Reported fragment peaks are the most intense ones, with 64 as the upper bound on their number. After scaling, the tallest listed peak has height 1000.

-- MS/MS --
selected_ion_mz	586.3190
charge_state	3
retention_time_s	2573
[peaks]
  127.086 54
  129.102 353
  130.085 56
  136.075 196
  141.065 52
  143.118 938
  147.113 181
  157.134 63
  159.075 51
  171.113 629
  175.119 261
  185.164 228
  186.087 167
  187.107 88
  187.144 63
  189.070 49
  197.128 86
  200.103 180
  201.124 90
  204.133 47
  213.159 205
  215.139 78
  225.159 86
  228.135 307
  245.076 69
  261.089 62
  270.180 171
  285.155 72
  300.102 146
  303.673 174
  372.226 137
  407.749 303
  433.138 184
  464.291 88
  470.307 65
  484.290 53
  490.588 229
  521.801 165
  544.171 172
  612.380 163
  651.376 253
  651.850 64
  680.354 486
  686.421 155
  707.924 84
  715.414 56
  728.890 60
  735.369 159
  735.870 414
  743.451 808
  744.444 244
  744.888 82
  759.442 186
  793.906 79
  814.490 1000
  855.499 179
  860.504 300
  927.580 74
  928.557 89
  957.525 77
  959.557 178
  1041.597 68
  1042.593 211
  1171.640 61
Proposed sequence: GIVQGMEDIAGGGGKLVR - near certain, 99%
Theoretical neutral mass: 1755.9302 Da; Share of listed intensity explained: 64%; Bond coverage: 11 of 17; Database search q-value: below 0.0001; Observed mass: 1755.935 Da; Order not shown by the fragments: G1-I2, G12-V17
Interpreted peaks: 175.119 [y1]; 686.421 [y7]; 743.451 [y8]; 372.226 [y8++]; 814.490 [y9]; 407.749 [y9++]; 927.580 [y10]; 464.291 [y10++]; 1042.593 [y11]; 521.801 [y11++]; 1171.640 [y12]; 651.850 [y13++]; 680.354 [y14++]; 793.906 [y16++]; 171.113 [b2]; 270.180 [b3]; 612.380 [y6-NH3]; 735.369 [y15-H2O++]; 735.870 [y15-NH3++]; 143.118 [a2]; 185.164 [internal IV-CO]; 186.087 [internal QG]; 189.070 [internal GM]; 213.159 [internal IV]; 228.135 [internal VQ]; 245.076 [internal ED]; 261.089 [internal ME]; 285.155 [internal VQG]; 433.138 [internal GMED]

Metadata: Species sampled: Burkholderia sp. H5.7(2011). The sample: strain: SRS-46; genome: SAMN08567954; material: cells; treatment: uranyl nitrate; dose: 1000 µM uranium; time: 1 day; medium: 4 M medium with 0.04% yeast extract. Proteins were cut into peptides with trypsin. Instrument: Q Exactive.